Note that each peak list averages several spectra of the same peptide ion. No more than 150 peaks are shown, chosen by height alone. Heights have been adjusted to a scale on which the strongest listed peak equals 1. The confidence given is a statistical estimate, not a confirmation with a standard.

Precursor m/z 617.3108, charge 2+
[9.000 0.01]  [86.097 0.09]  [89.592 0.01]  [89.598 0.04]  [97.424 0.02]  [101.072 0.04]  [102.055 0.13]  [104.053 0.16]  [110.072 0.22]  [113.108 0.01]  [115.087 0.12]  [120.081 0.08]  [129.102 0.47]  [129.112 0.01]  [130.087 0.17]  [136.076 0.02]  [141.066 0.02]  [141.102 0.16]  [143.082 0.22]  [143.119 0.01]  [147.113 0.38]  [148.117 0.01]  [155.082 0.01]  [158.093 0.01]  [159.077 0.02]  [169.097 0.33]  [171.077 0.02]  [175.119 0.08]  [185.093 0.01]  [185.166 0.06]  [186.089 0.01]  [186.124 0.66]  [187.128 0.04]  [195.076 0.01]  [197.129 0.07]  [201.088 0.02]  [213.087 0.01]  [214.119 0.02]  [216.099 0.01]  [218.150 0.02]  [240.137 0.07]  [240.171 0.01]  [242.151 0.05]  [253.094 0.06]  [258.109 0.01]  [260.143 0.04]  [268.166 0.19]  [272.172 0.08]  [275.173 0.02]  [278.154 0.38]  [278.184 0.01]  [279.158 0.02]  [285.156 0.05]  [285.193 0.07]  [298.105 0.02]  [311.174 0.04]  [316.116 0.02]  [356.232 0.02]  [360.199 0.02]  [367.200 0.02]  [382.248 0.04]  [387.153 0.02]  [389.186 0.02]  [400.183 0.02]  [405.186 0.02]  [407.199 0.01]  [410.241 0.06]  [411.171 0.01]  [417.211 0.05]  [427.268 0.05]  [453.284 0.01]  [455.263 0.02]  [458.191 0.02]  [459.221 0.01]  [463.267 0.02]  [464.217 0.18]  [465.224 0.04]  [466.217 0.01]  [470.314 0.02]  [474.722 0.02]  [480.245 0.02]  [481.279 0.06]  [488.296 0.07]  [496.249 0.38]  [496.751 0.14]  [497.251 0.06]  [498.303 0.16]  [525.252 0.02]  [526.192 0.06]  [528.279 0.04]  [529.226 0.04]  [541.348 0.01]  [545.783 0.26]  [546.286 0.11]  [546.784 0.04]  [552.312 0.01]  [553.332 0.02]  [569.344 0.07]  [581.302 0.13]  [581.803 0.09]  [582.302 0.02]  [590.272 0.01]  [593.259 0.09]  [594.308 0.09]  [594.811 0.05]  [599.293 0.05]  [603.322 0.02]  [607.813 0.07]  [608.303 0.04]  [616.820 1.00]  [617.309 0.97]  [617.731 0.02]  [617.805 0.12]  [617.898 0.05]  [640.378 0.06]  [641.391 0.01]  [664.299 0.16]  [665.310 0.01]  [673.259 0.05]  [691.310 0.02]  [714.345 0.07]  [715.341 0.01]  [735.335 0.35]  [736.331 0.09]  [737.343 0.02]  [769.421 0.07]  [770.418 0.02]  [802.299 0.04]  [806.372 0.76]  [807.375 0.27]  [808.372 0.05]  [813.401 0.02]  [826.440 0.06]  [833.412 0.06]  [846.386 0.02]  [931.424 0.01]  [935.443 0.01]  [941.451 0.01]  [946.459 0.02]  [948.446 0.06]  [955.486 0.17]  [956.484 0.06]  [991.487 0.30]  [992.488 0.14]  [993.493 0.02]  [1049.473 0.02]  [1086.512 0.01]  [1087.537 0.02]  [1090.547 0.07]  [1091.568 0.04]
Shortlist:
1. AAVK(cm)AAAEGEMK (confidence 99%)
Mods: carboxymethylation on K4
Calculated mass: 1232.6071 Da
Matched intensity: 42%
Stretches of unproven order: none
Identified fragments: 147.11 is y1 +K; 278.15 is y2 +M; 407.20 is y3 +E; 464.22 is y4 +G; 593.26 is y5 +E; 664.30 is y6 +A; 735.34 is y7 +A; 806.37 is y8 +A; 143.08 is b2 +AA; 242.15 is b3 +V; 129.10 is y1-H2O; 130.09 is y1-NH3; 260.14 is y2-H2O; 389.19 is y3-H2O; 410.24 is b4-H2O; 481.28 is b5-H2O; 552.31 is b6-H2O; 115.09 is a2; 608.30 is p-H2O++; 617.31 is p++; 214.12 is internal AAA; 258.11 is internal AEG; 298.11 is internal EGE-H2O; 316.12 is internal EGE; 387.15 is internal AEGE; 102.06 is immonium E; 104.05 is immonium M; 148.12 is y1 13C; 279.16 is y2 13C; 465.22 is y4 13C; 617.81 is p++ 13C; 665.31 is y6 13C; 736.33 is y7 13C; 737.34 is y7 13C2; 807.38 is y8 13C; 808.37 is y8 13C2

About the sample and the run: The sample was prepared from Escherichia coli. Fragmentation method: HCD.